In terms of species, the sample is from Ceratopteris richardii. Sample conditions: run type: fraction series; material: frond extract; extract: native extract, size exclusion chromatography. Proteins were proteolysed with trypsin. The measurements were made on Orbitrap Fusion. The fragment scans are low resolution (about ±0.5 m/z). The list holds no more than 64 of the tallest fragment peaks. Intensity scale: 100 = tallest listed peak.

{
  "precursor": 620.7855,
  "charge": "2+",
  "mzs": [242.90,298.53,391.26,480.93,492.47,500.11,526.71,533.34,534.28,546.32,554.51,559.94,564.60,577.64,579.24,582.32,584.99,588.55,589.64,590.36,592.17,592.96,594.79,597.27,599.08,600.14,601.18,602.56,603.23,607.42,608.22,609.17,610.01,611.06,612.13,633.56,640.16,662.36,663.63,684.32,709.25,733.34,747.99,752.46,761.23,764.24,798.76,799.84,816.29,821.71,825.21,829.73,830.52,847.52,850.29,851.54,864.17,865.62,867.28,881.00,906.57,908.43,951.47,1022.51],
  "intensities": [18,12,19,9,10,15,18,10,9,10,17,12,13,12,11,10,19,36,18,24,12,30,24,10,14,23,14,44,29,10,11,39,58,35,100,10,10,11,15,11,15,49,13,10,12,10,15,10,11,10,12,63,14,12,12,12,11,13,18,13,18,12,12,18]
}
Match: AFASMAEAAESR
Match probability: 0.99
Modified residues: none
Calculated mass: 1239.5554 Da
Backbone bonds with an ion: 6 of 11
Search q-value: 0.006
Species: Ceratopteris richardii
Ions assigned:
  391.26 y3
  533.34 y5
  579.24 b6
  612.13 precursor-H2O^2
  662.36 y6
  733.34 y7
  850.29 b9
  951.47 y9
  1022.51 y10